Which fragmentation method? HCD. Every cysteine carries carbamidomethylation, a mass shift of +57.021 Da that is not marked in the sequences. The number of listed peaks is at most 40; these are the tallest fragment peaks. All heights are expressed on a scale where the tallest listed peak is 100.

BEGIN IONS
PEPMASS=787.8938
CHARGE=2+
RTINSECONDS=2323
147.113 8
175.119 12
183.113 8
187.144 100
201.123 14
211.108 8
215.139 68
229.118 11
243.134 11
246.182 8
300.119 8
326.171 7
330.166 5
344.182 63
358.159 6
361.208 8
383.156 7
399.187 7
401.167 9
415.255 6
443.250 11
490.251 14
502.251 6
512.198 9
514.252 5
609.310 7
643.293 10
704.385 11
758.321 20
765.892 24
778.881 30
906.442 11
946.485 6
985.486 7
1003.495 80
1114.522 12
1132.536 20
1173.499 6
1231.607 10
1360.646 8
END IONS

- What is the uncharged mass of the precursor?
  Subtract 1.00728 from the m/z and multiply the result by 2: 1573.773 Da.

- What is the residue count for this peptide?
  Residue count: 14.

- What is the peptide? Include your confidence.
  TLEVEPSDTIEN(deam)VK - 0.99

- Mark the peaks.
  187.144: a(2), 1003.495: y(9), 215.139: b(2), 344.182: b(3), 778.881: parent-H2O++, 1132.536: y(10), 201.123: internal-EV-CO, 490.251: y(4), 1114.522: y(10)-H2O, 243.134: internal-LE, 443.250: b(4), 229.118: internal-EV, 704.385: y(6), 906.442: y(8), 1231.607: y(11), 643.293: internal-PSDTIE, 401.167: internal-PSDT, 361.208: y(3), 246.182: y(2), 211.108: internal-EV-H2O, 1360.646: y(12), 300.119: internal-PSD, 147.113: y(1), 985.486: y(9)-H2O, 326.171: b(3)-H2O, 502.251: y(9)++, 358.159: internal-EVE, 415.255: a(4), 330.166: internal-DTI, 514.252: internal-PSDTI

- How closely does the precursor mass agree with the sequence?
  Error +0.5 ppm vs. calculated m/z 787.8934.

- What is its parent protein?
  Ubiquitin-ribosomal protein eL40 fusion protein (UBA52, P62987), residues 14 to 27; number of other genes with the same peptide: 3.

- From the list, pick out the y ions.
  y1, y2, y3, y4, y6, y8, y9, y10, y11 and y12.

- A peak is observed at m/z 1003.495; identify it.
  At m/z 1003.495 the ion is y(9), which denotes the last 9 residues (PSDTIENVK), charge 1+.